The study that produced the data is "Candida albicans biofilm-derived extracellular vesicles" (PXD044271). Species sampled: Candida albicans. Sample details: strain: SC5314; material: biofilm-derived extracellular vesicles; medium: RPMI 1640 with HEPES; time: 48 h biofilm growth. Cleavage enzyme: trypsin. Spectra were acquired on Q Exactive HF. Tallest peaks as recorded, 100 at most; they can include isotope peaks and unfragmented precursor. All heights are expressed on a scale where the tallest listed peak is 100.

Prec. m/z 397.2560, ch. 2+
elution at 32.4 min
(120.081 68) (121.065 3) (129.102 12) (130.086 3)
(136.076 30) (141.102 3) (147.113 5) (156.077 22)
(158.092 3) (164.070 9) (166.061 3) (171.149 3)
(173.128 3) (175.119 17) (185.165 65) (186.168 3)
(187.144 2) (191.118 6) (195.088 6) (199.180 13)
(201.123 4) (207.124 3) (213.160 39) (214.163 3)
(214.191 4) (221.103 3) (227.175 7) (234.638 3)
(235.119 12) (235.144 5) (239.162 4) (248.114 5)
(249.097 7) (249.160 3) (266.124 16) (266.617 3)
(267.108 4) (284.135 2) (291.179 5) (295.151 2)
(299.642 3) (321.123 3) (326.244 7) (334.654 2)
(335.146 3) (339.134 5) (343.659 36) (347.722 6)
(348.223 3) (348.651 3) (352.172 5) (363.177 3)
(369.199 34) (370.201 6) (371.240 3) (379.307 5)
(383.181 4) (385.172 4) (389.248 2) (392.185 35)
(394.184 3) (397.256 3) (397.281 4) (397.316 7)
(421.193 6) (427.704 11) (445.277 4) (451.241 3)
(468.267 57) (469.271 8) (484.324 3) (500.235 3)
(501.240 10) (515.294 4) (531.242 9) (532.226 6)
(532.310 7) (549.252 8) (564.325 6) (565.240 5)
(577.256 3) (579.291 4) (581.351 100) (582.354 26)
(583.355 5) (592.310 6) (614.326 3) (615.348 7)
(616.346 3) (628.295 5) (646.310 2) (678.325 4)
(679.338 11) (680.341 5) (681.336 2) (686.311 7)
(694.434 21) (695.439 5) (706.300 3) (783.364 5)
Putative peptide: VLLVGHR
P(correct): 98%
Precursor error: +0.6 ppm
Matched intensity: 47%
Organism: Candida albicans
Measured neutral mass: 792.497 Da
Order not fixed by the main ion series: G5-H6
Matched peaks:
y1-17	158.09
y1	175.12
a2	185.17
a2 iso1	186.17
GH internal	195.09
LL-28 internal	199.18
b2	213.16
b2 iso1	214.16
LL internal	227.18
y4^2	234.64
y5^2	291.18
y2-17	295.15
b3	326.24
y6^2	347.72
y6^2 iso1	348.22
y3-17	352.17
y3	369.20
y3 iso1	370.20
p^2	397.26
y4-17	451.24
y4	468.27
y4 iso1	469.27
y5-17	564.33
y5	581.35
y5 iso1	582.35
y5 iso2	583.36
y6	694.43
y6 iso1	695.44